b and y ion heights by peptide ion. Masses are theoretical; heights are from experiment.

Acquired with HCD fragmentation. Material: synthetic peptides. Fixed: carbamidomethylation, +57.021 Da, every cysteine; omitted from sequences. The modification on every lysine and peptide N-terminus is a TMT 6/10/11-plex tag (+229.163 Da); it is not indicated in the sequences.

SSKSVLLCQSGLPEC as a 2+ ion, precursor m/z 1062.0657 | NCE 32
1718.9875 : 0.08 b12
1605.9034 : 0.03 b11
1461.8500 : 0.02 b9
1333.7914 : 0.02 b8
1173.7607 : 0.11 b7
1060.6766 : 0.12 b6
973.0450 : 0.11 b14²⁺
947.5926 : 0.10 b5
859.9974 : 0.77 b12²⁺
848.5242 : 0.03 b4
803.4554 : 0.84 b11²⁺
774.9446 : 0.20 b10²⁺
761.4922 : 0.03 b3
731.4286 : 0.20 b9²⁺
667.3994 : 0.09 b8²⁺
587.3840 : 0.09 b7²⁺
518.2279 : 0.07 y4
405.1439 : 1.00 y3
404.2343 : 0.02 b2
308.0911 : 0.06 y2
179.0485 : 0.09 y1

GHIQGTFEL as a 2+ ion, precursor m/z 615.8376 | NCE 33
1099.5734 : 0.04 b8
970.5308 : 0.12 b7
823.4623 : 0.33 b6
722.4147 : 0.23 b5
694.3406 : 0.02 y6
665.3932 : 0.56 b4
550.2903 : 0.62 b8²⁺
537.3347 : 0.73 b3
485.7690 : 0.27 b7²⁺
424.2506 : 0.69 b2
412.2348 : 1.00 b6²⁺
408.2129 : 0.06 y3
361.7110 : 0.56 b5²⁺
333.2003 : 0.60 b4²⁺
287.1917 : 0.04 b1
261.1445 : 0.10 y2
132.1019 : 0.06 y1

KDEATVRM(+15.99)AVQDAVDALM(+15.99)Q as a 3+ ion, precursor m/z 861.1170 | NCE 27
1218.1373 : 0.28 b18²⁺
1144.6196 : 0.81 b17²⁺
1088.0776 : 0.68 b16²⁺
1052.5591 : 0.39 b15²⁺
995.0456 : 0.41 b14²⁺
945.5114 : 0.15 b13²⁺
909.9929 : 0.25 b12²⁺
852.4794 : 0.14 b11²⁺
788.4501 : 0.14 b10²⁺
738.9159 : 0.05 b9²⁺
703.3973 : 0.03 b8²⁺
692.3284 : 0.03 y6
629.8796 : 0.04 b7²⁺
593.2599 : 0.12 y5
551.8290 : 0.03 b6²⁺
478.2330 : 0.09 y4
407.1959 : 0.21 y3
351.7312 : 0.08 b2²⁺
294.1118 : 1.00 y2
147.0764 : 0.26 y1

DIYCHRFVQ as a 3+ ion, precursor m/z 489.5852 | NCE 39
1009.4672 : 0.03 y7
918.4341 : 0.05 b5
846.4039 : 0.14 y6
781.3752 : 0.20 b4
686.3733 : 0.21 y5
660.8397 : 0.02 b8²⁺
621.3445 : 0.40 b3
611.3055 : 0.11 b7²⁺
549.3143 : 0.15 y4
537.7712 : 0.72 b6²⁺
459.7207 : 0.03 b5²⁺
458.2812 : 0.97 b2
345.1971 : 1.00 b1
343.6903 : 0.03 y5²⁺
246.1448 : 0.04 y2
147.0764 : 0.38 y1

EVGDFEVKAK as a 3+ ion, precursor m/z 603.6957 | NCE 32
906.4406 : 0.09 b6
804.5707 : 0.03 y3
777.3980 : 0.03 b5
725.9371 : 0.21 y9²⁺
717.4056 : 0.06 b9²⁺
681.8871 : 0.12 b8²⁺
676.4030 : 0.16 y8²⁺
647.8922 : 0.04 y7²⁺
630.3297 : 0.49 b4
590.3787 : 1.00 y6²⁺
516.8445 : 0.08 y5²⁺
515.3027 : 0.04 b3
458.2812 : 0.14 b2
452.3232 : 0.61 y4²⁺
447.3128 : 0.19 y2
402.7890 : 0.19 y3²⁺
376.2757 : 0.18 y1
359.2128 : 0.36 b1

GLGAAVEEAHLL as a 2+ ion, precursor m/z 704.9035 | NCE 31
1164.6211 : 0.01 b10
1027.5621 : 0.55 b9
1009.5313 : 0.02 y10
956.5250 : 0.19 b8
827.4824 : 0.10 b7
711.3672 : 0.01 y6
698.4398 : 0.17 b6
639.3562 : 0.38 b11²⁺
599.3714 : 0.11 b5
582.8141 : 1.00 b10²⁺
582.3246 : 0.05 y5
528.3343 : 0.03 b4
457.2972 : 0.01 b3
453.2820 : 0.05 y4
400.2757 : 0.02 b2
382.2449 : 0.17 y3
287.1917 : 0.01 b1
245.1860 : 0.02 y2

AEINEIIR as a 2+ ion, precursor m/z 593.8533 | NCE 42
899.5035 : 0.21 b6
886.4993 : 0.12 y7
786.4195 : 1.00 b5
757.4567 : 0.21 y6
657.3769 : 0.61 b4
644.3726 : 0.11 y5
543.3340 : 0.33 b3
530.3297 : 0.09 y4
430.2499 : 0.58 b2
401.2871 : 0.29 y3
301.2073 : 0.25 b1
288.2030 : 0.11 y2
175.1190 : 0.91 y1

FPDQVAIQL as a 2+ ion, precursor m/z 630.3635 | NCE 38
1000.5665 : 0.08 b7
887.4824 : 0.68 b6
816.4453 : 0.36 b5
717.3769 : 1.00 b4
589.3184 : 0.41 b3
377.2386 : 0.32 b1
373.2445 : 0.02 y3
260.1605 : 0.14 y2
132.1019 : 0.06 y1